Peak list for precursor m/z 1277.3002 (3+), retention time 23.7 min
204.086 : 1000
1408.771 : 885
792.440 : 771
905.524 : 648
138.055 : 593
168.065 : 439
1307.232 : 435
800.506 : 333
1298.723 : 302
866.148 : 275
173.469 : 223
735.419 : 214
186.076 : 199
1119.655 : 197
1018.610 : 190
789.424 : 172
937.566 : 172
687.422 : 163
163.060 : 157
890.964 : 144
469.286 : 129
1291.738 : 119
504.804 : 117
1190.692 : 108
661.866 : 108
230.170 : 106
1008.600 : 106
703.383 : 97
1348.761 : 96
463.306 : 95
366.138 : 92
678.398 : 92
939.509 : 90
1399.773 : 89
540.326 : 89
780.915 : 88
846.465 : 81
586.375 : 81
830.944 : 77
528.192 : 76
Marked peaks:
463.306 y2
678.398 y4
735.419 y5
792.440 y6
905.524 y7
1018.610 y8
1119.655 y9
1190.692 y10
1291.738 y11
586.375 b4
687.422 b5
800.506 b6
937.566 b7
469.286 b7^2+
1008.600 b8
504.804 b8^2+
540.326 b9^2+
661.866 b11^2+
703.383 b12-H2O^2+
789.424 b14-H2O^2+
846.465 b15-NH3^2+
138.055 HexNAc fragment oxonium
168.065 HexNAc-2H2O oxonium
186.076 HexNAc-H2O oxonium
204.086 HexNAc oxonium
366.138 HexHexNAc oxonium
528.192 Hex2HexNAc oxonium
939.509 Y1^3+
1307.232 Y0^2+
1408.771 Y1^2+
230.170 cleaved tag
Best candidate: (tmt)-LSGVTIHAAN(HexNAc2Hex5)ETATILGGTNSK(tmt), 90%
Calculated mass: 3828.8768 Da; Mass error: +0.5 ppm; Matched intensity: 85%; Measured neutral mass: 3828.879 Da; Order not fixed by the main ion series: L1-V4, N10-E11, T19-N20, S21-K22

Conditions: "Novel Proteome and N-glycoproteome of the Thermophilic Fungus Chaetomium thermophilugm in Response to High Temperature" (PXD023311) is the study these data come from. Origin (species): Thermochaetoides thermophila. Sample details: strain: CGMCC 3.17990; material: mycelium; medium: CCM medium; time: 3 days growth; temperature: 30, 50 and 55 °C mixed in one TMT set; fraction: 15. Digestion protease: trypsin. Instrument used: Q Exactive Plus. Fragmentation used: HCD.